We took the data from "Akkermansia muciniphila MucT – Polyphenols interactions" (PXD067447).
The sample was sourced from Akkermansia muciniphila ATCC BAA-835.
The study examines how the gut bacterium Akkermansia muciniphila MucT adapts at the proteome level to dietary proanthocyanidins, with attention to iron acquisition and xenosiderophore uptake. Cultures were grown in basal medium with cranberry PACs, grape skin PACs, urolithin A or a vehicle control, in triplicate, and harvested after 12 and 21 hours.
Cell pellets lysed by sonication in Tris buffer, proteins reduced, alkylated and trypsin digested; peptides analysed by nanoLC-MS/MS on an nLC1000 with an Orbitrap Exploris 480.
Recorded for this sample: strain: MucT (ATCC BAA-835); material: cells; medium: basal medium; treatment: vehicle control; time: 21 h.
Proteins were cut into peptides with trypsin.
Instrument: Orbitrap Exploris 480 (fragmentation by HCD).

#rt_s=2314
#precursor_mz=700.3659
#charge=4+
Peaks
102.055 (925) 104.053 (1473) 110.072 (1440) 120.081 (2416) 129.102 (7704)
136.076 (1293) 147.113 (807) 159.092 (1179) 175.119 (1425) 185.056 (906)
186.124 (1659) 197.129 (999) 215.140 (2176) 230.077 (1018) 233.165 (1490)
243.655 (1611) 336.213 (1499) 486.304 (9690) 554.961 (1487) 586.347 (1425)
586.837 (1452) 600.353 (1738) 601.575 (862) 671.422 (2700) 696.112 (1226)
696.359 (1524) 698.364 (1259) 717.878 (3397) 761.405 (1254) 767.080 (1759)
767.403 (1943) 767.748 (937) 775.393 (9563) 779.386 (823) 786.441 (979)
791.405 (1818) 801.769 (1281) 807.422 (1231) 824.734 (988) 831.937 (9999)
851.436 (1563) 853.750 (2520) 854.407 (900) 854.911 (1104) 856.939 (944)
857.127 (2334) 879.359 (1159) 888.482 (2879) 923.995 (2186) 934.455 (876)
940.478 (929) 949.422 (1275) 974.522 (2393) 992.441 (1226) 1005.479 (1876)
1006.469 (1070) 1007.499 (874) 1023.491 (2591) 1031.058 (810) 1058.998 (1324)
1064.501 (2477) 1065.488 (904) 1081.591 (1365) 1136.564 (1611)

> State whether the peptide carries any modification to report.
None to report.

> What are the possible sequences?
- DNGNVHTLTAILDFDRMVDGKPTLR [99%]

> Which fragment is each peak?
104.053	immonium M
110.072	immonium H
120.081	immonium F
175.119	y_1
186.124	y_3-H2O++
197.129	internal-TL-H2O
215.140	internal-TL
230.077	b_2
243.655	y_4++
336.213	y_6++
486.304	y_4
554.961	y_14+++
586.837	y_10++
671.422	y_6
696.112	precursor-NH3++++
696.359	precursor-NH3++++ isotope
717.878	y_12++
767.080	y_20+++
775.393	y_13++
786.441	y_7
831.937	y_14++
857.127	y_23+++
888.482	y_15++
923.995	y_16++
974.522	y_17++
1005.479	b_10-H2O
1006.469	b_10-NH3
1023.491	b_10
1031.058	y_18++
1064.501	b_19++
1081.591	y_19++
1136.564	b_11

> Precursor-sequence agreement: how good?
The deviation from the calculated m/z of 700.3618 is +5.8 ppm.

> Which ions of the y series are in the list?
y1, y4, y6, y7, y10, y12, y13, y14, y15, y16, y17, y18, y19, y20 and y23.

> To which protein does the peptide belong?
Alpha/beta hydrolase (Amuc_0194, B2UM89), residues 156 to 180.